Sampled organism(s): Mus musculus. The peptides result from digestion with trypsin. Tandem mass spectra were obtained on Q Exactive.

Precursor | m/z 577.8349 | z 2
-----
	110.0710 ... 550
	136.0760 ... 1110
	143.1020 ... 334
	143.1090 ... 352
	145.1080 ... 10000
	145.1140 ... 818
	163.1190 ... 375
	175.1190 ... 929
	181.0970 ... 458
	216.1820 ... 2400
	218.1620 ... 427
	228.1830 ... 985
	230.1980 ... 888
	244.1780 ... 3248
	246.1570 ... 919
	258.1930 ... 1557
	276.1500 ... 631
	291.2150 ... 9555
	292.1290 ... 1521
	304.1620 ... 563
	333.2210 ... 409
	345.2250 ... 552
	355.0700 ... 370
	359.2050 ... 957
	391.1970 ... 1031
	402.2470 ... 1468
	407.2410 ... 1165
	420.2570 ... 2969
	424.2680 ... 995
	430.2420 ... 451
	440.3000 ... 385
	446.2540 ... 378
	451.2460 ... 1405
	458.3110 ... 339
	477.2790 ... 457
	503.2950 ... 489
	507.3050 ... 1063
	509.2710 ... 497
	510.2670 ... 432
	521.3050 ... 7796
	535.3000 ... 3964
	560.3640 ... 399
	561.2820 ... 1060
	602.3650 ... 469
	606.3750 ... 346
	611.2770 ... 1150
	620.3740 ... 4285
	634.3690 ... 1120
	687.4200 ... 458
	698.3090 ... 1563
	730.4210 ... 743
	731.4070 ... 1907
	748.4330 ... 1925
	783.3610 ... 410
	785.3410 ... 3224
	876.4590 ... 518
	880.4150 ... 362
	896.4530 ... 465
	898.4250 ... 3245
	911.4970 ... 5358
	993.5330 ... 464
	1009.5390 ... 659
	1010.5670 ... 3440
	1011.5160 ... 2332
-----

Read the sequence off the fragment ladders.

The 2+ precursor ion, m/z 577.8349, has neutral mass 1153.655 Da.

For the y series, read from the C-terminus and start from water plus a proton (19.018):
y1 291.2150: +272.1972 = K(+144.10)
y2 420.2570: +129.0420 = E
y3 521.3050: +101.0480 = T
y4 620.3740: +99.0690 = V
y5 748.4330: +128.0590 = Q
y6 911.4970: +163.0640 = Y
Remainder from the last y ion to MH+: 243.17 = V with the terminal +144.10

b ions read from the N-terminal end; the starting point is a proton (1.007):
b1 244.1780: +243.1707 = V with the terminal +144.10
b2 407.2410: +163.0630 = Y
b3 535.3000: +128.0590 = Q
b4 634.3690: +99.0690 = V
Step from the last b ion to MH+ less water: 502.28 = a gap (residues unknown)

We match the spectrum to [iTRAQ4plex]-VYQVTEK[iTRAQ4plex], calculated mass 1153.659 Da.

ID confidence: 0.99
Fragment assignments: 136.0760 is imm Y | 145.1080 is cleaved tag | 216.1820 is a1 | 244.1780 is b1 | 291.2150 is y1 | 292.1290 is int YQ | 391.1970 is int YQV | 402.2470 is y2-H2O | 407.2410 is b2 | 420.2570 is y2 | 503.2950 is y3-H2O | 507.3050 is a3 | 521.3050 is y3 | 535.3000 is b3 | 602.3650 is y4-H2O | 606.3750 is a4 | 620.3740 is y4 | 634.3690 is b4 | 730.4210 is y5-H2O | 731.4070 is y5-NH3 | 748.4330 is y5 | 911.4970 is y6